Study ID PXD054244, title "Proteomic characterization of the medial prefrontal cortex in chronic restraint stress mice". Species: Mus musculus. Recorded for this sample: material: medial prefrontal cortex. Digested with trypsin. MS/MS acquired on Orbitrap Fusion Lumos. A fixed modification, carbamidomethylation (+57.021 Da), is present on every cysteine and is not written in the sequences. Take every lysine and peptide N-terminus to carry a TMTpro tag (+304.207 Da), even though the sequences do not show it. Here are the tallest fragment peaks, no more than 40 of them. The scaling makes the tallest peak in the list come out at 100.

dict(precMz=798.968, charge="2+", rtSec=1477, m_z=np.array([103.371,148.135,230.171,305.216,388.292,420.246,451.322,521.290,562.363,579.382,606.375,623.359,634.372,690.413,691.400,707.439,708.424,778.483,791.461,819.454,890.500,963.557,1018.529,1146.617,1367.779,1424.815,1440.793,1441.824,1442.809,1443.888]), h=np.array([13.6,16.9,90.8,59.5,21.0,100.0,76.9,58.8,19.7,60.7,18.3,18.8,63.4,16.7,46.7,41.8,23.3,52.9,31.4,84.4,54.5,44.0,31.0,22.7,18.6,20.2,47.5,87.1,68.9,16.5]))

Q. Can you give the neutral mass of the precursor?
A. That works out to 1595.921 Da: (m/z − 1.00728) × 2.

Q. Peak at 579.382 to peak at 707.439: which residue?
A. The match is glutamine (Q): gap 128.057, residue mass 128.059.

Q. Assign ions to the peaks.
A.
- 420.246: b1
- 819.454: b5
- 451.322: y1
- 634.372: b3
- 579.382: y2
- 305.216: cleaved tag
- 521.290: b2
- 890.500: b6
- 778.483: y4
- 691.400: b4
- 963.557: y6
- 707.439: y3
- 791.461: a5
- 1018.529: b7
- 1146.617: b8
- 562.363: y2-NH3
- 606.375: a3
- 690.413: y3-NH3

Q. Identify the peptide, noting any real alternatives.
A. {"DTLGQAQQK": "99%"}

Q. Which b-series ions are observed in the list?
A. b1, b2, b3, b4, b5, b6, b7 and b8.

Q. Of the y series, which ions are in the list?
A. y1, y2, y3, y4 and y6.